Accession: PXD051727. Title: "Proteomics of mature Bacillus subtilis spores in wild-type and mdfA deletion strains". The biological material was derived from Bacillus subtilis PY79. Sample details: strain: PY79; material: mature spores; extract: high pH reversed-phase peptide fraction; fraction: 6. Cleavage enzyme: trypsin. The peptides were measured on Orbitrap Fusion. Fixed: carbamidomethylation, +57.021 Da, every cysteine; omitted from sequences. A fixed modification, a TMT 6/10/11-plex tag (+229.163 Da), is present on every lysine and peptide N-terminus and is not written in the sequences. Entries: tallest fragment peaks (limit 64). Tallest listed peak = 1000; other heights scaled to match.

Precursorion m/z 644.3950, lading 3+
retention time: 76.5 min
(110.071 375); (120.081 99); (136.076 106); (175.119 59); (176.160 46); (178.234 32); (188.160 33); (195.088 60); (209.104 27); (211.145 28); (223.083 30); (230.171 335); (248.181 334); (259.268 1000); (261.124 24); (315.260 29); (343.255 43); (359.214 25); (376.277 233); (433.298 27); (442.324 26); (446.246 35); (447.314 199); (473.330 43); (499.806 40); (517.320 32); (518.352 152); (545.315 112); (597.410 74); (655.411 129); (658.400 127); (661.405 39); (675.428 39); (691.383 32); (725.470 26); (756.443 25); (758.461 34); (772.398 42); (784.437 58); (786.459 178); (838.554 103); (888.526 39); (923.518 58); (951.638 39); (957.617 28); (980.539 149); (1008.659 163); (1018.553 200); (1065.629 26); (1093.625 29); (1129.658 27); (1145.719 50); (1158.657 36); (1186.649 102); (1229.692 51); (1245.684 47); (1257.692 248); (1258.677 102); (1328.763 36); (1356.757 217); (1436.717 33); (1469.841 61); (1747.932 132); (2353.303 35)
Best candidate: ESVLQHGILQPLIVR
Match confidence: confident
Modified residues: only the fixed ones
Molecular formula: C85[13C]4H152N23[15N]O23
Calculated mass: 1930.1567 Da
Error: +3.4 ppm
Bonds covered: 11 of 14
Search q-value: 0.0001
From protein: Stage 0 sporulation protein J (spo0J, P26497)
Protein positions: 52-66
Observed mass: 1930.163 Da
Residues whose order the peaks leave open: P11-V14
Assigned peaks: immonium H at 110.071; cleaved tag at 230.171; b5 at 786.459; y9 at 1008.659; b7 at 980.539; b4 at 658.400; b3 at 545.315; y7 at 838.554; y5 at 597.410; y1 at 175.119; b6 at 923.518; y10 at 1145.719; y8 at 951.638; b2 at 446.246; a5 at 758.461; a3 at 517.320; b8 at 1093.625; a8 at 1065.629; y6 at 725.470; b1 at 359.214